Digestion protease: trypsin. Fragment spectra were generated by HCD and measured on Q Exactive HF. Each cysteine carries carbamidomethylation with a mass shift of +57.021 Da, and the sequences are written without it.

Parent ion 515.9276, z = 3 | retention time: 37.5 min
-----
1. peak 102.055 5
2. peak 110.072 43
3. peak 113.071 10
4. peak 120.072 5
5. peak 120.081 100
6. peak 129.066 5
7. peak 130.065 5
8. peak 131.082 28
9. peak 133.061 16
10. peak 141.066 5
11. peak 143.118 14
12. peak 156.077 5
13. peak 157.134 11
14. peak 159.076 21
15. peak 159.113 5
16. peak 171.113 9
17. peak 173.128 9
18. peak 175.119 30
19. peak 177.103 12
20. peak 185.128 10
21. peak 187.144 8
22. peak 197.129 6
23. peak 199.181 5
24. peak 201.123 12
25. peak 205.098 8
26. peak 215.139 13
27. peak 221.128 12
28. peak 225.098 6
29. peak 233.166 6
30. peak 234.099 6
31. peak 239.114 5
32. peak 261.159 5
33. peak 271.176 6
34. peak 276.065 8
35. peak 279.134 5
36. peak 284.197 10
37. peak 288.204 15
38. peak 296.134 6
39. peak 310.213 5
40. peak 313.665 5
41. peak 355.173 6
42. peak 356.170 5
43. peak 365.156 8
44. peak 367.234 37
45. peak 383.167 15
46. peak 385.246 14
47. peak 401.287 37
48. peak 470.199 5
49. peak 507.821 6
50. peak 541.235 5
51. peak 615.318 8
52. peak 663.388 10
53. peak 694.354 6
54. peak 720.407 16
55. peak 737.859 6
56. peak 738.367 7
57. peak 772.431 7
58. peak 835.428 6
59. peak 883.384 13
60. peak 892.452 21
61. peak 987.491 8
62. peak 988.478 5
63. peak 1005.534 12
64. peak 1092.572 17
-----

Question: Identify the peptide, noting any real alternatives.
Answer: ASGTHSIGDGFDLIR (confidence 0.99)

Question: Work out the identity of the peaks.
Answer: 175.119 [y_1+]; 288.204 [y_2+]; 401.287 [y_3+]; 663.388 [y_5+]; 720.407 [y_6+]; 835.428 [y_7+]; 892.452 [y_8+]; 1005.534 [y_9+]; 1092.572 [y_10+]; 615.318 [y_11++]; 694.354 [y_13++]; 737.859 [y_14++]; 159.076 [b_2+]; 541.235 [b_6+]; 356.170 [b_8++]; 883.384 [b_10+]; 271.176 [y_2-NH3+]; 141.066 [b_2-H2O+]; 131.082 [a_2+]; 143.118 [internal-IG-CO]; 171.113 [internal-IG]; 173.128 [internal-SI-CO]; 177.103 [internal-GF-CO]; 201.123 [internal-SI]; 205.098 [internal-GF]; 225.098 [internal-HS]; 239.114 [internal-TH]; 296.134 [internal-GTH]; 383.167 [internal-SGTH]; 110.072 [immonium H]; 120.081 [immonium F]; 738.367 [y_14++ M+1]

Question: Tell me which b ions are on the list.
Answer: b2, b6, b8 and b10.

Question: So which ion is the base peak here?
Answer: Peak m/z 120.081 -> immonium F: the immonium ion of phenylalanine.

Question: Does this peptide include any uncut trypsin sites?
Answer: No, none.